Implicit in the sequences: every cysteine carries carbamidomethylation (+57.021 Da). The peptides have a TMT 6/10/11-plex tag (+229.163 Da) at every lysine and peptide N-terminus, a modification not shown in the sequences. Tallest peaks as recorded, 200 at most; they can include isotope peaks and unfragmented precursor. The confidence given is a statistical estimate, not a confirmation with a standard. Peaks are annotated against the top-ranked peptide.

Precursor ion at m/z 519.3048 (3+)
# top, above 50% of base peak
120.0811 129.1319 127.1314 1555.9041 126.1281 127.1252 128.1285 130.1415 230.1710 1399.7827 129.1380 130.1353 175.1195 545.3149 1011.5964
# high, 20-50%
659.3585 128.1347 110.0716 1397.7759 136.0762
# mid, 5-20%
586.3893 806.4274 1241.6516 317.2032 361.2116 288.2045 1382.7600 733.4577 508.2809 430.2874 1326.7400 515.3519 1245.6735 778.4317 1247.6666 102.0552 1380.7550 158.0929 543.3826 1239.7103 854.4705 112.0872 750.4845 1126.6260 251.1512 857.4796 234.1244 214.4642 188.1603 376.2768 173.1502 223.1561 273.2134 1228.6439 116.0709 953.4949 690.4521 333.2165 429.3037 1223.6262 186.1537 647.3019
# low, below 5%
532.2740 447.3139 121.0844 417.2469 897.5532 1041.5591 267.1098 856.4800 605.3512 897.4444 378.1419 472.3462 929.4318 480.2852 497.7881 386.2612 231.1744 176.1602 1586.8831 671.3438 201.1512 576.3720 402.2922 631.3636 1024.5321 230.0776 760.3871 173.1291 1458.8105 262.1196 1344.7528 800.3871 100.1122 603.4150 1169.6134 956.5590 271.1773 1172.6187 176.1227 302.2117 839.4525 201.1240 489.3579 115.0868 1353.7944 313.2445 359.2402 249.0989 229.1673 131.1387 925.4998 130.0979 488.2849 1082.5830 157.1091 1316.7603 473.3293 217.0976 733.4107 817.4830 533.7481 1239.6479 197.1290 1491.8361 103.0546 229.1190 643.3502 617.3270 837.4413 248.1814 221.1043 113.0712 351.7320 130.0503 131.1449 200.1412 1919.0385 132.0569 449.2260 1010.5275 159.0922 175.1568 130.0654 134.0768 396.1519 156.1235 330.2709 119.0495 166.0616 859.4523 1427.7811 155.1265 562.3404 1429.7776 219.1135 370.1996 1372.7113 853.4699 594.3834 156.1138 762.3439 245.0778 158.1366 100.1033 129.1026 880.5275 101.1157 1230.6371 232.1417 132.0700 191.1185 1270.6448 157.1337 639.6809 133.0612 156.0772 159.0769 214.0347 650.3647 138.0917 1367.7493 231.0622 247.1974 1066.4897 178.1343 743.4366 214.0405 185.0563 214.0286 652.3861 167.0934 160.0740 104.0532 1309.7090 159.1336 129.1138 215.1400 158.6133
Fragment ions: y1 (175.12), y3 (603.42), y3^2 (302.21), y4 (750.48), y5 (897.55), y6 (1011.60), y7 (1126.63), y8 (1239.71), b1 (317.20), b2 (430.29), b3 (545.31), b4 (659.36), b5 (806.43), b6 (953.49), b7 (1024.53), y1-H2O (157.11), y1-NH3 (158.09), y2-NH3 (515.35), y3-NH3 (586.39), y4-NH3 (733.46), y5-NH3 (880.53), y6-NH3^2 (497.79), a2 (402.29), a4 (631.36), a5 (778.43), a6 (925.50), precursor (1555.90), internal FAK (576.37), imm(R-NH3) (112.09), imm(F) (120.08), imm(R) (129.11), whole tag (230.17), reporter ion (126.13), reporter ion (127.13), reporter ion (127.13), reporter ion (128.13), reporter ion (128.13), reporter ion (129.13), reporter ion (129.14), reporter ion (130.14), reporter ion (130.14), reporter ion (131.14), reporter ion (131.14), imm(F) M+1 (121.08), y1 M+1 (176.12), whole tag M+1 (231.17)
Suggested sequence: SLDNFFAKR (prob. 0.99)
Elemental formula: C66[13C]8H116N16[15N]2O18 | Theoretical neutral mass: 1554.8924 Da | Backbone bonds with an ion: 8 of 8 | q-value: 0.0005 | Species: Homo sapiens | Neutral mass: 1554.893 Da | Order not fixed by the main ion series: none

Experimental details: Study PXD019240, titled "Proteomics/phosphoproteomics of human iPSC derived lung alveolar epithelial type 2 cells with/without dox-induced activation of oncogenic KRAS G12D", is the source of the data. The specimen is from Homo sapiens. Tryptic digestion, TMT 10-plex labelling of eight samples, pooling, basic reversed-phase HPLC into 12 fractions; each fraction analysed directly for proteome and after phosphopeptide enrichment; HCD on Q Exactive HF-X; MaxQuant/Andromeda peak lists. Experimental condition: strain: iPSC line with NKX2-1 GFP and SFTPC tdTomato reporters; material: iPSC-derived alveolar epithelial type 2 cells; genotype: doxycycline-inducible KRAS G12D in AAVS1; extract: whole proteome; tmt mix: doxycycline vs vehicle. Enzyme: trypsin. Spectra were acquired on Q Exactive HF-X. Note that fragments of known charge are reported as if singly charged.